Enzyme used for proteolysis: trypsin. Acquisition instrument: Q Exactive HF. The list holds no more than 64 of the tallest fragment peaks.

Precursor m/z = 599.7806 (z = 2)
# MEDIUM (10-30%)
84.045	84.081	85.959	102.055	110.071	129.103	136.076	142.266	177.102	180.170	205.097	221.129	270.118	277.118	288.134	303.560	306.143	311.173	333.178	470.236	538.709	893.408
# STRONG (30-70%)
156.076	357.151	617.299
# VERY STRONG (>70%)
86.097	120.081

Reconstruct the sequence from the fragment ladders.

The neutral mass is 1197.547 Da for the 2+ precursor at m/z 599.7806.

The y series is read from the C-terminus and starts from water plus a proton (19.018):
y1 156.076: +137.058 = H
y2 270.118: +114.042 = N
y3 357.151: +87.033 = S
y4 470.236: +113.085 = L/I
y5 617.299: +147.063 = F
y7 893.408: +276.109 = possibly E + F (order not shown)
The gap from the last y ion to the whole peptide (MH+) is 305.15, which corresponds to a gap, not read here

b series (read from the N-terminus; start 1.007, a proton):
b2 205.097: +204.090 = possibly F + G (order not shown)
b3 306.143: +101.046 = T

These singly charged ions give only part of the sequence: {204.090}T{276.109}FLSNH. Read L as L or I.

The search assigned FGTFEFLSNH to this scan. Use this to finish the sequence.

The gap of 204.090 is FG, calculated 204.090.
The gap of 276.109 is FE, calculated 276.111.
Calculated mass 1197.545 Da; observed 1197.547 Da.

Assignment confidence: 99%
Fragment ions:
* 84.045 = E-H2O immonium
* 86.097 = L/I immonium
* 102.055 = E immonium
* 110.071 = H immonium
* 120.081 = F immonium
* 156.076 = y1
* 177.102 = a2
* 205.097 = b2
* 270.118 = y2
* 277.118 = int(FE)
* 288.134 = b3-H2O
* 306.143 = b3
* 357.151 = y3
* 470.236 = y4
* 617.299 = y5
* 893.408 = y7